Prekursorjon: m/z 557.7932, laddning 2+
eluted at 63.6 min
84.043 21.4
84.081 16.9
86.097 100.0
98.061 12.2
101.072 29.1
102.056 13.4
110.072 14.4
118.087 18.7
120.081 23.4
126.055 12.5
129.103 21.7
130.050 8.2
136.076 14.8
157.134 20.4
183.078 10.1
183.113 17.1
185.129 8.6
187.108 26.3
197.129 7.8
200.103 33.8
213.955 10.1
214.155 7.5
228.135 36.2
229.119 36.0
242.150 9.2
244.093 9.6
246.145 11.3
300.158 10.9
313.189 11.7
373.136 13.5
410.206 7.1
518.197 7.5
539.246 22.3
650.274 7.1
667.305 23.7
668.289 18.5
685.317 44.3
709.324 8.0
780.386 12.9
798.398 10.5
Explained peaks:
y1 +V 118.087
y2 +Q 246.145
b2 +QL 242.150
b3 +A 313.189
b6 +NEE 685.317
b7 +I 798.398
y2-H2O 228.135
y2-NH3 229.119
y3-NH3 300.158
b4-NH3 410.206
b5-NH3 539.246
b6-H2O 667.305
b6-NH3 668.289
b7-H2O 780.386
a1 101.072
a2 214.155
int. LA-CO 157.134
int. LA 185.129
int. AQ 200.103
int. NE 244.093
int. NEE 373.136
immonium L/I 86.097
immonium E 102.056
Candidate sequences: {"QLANEEIAQV": "99%"}
Mods: none | Formula: C47H79N13O18 | Monoisotopic mass: 1113.5666 Da | Precursor error: +4.7 ppm | Explained intensity: 68% | Cleavages seen: 6 of 9 | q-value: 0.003 | Measured neutral mass: 1113.572 Da

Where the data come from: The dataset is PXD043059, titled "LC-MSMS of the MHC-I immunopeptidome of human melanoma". The sample material stems from Homo sapiens. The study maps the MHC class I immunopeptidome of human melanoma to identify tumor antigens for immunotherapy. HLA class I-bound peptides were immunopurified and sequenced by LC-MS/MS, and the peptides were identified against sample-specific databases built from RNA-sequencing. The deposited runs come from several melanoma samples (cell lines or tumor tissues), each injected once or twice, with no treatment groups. The sample: extract: MHC class I immunoprecipitated peptides. Protease: none. Instrument | orbitrap.